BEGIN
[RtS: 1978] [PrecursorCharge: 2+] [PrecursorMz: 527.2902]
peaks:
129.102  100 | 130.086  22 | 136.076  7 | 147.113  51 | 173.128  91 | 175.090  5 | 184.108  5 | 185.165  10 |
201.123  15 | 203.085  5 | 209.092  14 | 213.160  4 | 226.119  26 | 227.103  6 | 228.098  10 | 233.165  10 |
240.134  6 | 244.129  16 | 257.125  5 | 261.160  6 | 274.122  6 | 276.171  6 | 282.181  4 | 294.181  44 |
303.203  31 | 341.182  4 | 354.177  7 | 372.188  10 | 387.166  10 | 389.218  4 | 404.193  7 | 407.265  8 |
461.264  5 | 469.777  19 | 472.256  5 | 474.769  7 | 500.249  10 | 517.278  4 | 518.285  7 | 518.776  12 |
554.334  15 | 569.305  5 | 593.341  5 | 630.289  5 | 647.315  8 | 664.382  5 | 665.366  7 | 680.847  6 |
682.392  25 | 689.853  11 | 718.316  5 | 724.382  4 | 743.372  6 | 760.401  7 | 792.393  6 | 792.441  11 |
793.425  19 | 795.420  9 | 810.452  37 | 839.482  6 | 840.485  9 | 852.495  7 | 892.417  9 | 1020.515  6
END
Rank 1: DKQQFIFK, near certain
Elemental formula: C50H76N12O13
Theoretical neutral mass: 1052.5655 Da
Precursor mass error: +0.3 ppm
Cleavages seen: 7 of 7
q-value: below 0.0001
Residues the ladder does not order: none
Peak assignments:
y1-H2O 129.102
y1-NH3 130.086
y1 147.113
b2-H2O 226.119
b2-NH3 227.103
internal-FI-CO 233.165
b2 244.129
internal-QQ 257.125
internal-FI 261.160
y2-H2O 276.171
y2 294.181
b3-H2O 354.177
b3 372.188
internal-QFI 389.218
internal-QQF 404.193
y3 407.265
y7-NH3^2 461.264
y7^2 469.777
b4 500.249
internal-QQFI 517.278
parent-H2O^2 518.285
parent-NH3^2 518.776
y4 554.334
b5-NH3 630.289
b5 647.315
y5-NH3 665.366
y5 682.392
b6-NH3 743.372
b6 760.401
y6-NH3 793.425
y6 810.452

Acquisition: Organisms in this study: Sulfurospirillum multivorans and Sulfurospirillum cavolei NBRC 109482. Cells lysed by bead mill; crude extract run briefly into SDS gel, band excised, reduced, alkylated, trypsin digested, ZipTip desalted; nano-LC C18 90 min gradient, Orbitrap Fusion DDA with HCD. Experimental condition: material: cells; extract: crude extract, short SDS gel cleanup. Protein cleavage by trypsin. MS2 spectra: HCD, acquired on Orbitrap Fusion.